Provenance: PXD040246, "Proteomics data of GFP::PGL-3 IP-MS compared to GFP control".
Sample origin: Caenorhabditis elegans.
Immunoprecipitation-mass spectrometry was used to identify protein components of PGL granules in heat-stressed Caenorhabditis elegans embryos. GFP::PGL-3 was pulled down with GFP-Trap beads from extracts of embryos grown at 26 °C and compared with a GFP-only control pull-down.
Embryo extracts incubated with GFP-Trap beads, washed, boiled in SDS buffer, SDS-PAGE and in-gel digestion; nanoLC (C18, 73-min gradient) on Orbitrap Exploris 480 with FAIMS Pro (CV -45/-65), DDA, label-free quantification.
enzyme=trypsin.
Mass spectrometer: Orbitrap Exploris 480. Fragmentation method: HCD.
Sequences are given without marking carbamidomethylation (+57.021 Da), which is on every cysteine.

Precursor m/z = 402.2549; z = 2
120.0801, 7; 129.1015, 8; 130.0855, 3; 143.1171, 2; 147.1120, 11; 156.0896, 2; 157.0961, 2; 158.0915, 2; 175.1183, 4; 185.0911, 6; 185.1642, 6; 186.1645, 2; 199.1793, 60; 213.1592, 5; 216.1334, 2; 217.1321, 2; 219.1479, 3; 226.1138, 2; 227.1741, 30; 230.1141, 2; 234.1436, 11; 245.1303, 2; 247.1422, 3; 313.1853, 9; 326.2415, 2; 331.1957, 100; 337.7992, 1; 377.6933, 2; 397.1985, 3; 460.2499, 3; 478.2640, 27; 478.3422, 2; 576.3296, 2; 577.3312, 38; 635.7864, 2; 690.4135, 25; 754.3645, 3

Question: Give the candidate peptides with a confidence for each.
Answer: ILVFPSK
Posterior probability: 0.95
Alternatives: none

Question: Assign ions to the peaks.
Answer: 120.0801 imm F, 129.1015 y1-H2O, 130.0855 y1-NH3, 147.1120 y1, 157.0961 int PS-CO, 185.0911 int PS, 185.1642 int LV-CO, 199.1793 a2, 213.1592 int LV, 216.1334 y2-H2O, 219.1479 int VF-CO, 227.1741 b2, 234.1436 y2, 247.1422 int VF, 313.1853 y3-H2O, 326.2415 b3, 331.1957 y3, 460.2499 y4-H2O, 478.2640 y4, 577.3312 y5, 690.4135 y6

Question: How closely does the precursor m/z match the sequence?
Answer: By calculation the m/z is 402.2549, which means an error of 0.0 ppm.

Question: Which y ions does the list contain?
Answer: y1, y2, y3, y4, y5 and y6.

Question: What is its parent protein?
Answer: SAP domain-containing ribonucleoprotein (ccar-1, A0A0S4XR43), residues 780 to 786; the same sequence is also encoded elsewhere (other genes: 1).

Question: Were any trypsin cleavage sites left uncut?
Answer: None were missed.